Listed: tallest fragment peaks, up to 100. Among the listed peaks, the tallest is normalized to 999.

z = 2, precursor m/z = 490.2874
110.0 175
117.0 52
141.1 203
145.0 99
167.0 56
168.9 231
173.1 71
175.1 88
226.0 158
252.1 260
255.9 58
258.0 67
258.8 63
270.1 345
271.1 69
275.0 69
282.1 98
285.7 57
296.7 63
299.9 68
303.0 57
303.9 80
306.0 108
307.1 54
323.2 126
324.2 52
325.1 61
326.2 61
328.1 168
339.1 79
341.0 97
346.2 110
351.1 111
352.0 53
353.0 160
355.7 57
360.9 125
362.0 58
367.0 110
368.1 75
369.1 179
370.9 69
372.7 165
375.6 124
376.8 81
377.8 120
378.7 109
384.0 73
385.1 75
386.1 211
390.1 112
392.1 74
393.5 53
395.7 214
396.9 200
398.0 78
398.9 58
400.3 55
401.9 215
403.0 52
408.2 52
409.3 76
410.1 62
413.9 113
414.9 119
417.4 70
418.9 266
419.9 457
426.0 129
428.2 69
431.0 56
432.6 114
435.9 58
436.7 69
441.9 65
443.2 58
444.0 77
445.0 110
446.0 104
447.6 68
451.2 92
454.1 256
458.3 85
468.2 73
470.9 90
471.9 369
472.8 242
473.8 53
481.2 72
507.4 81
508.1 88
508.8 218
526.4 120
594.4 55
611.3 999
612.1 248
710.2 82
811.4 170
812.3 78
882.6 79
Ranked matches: {"PATVPKPNR": 0.99}
PTMs: none; Theoretical neutral mass: 978.5611 Da; Mass error: -0.8 ppm; Backbone bonds with an ion: 5 of 8; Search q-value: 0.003; Observed mass: 978.560 Da; Termini: one end was not made by the enzyme; Residues the ladder does not order: P1-A2, P5-K6, P7-N8
Interpreted peaks: a2 (141.1); b2 (168.9); y1 (175.1); b3-H2O (252.1); b3 (270.1); b4-H2O (351.1); b4 (369.1); y3 (386.1); y5 (611.3); y5 13C (612.1); y6 (710.2); y7 (811.4); y7 13C (812.3)

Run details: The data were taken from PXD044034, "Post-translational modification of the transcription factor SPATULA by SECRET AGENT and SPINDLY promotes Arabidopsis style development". Organism(s): Arabidopsis thaliana. The protein sample was treated with trypsin for digestion. Setup: Orbitrap Fusion, HCD. Low-resolution MS/MS; allow 0.5 m/z on fragment masses.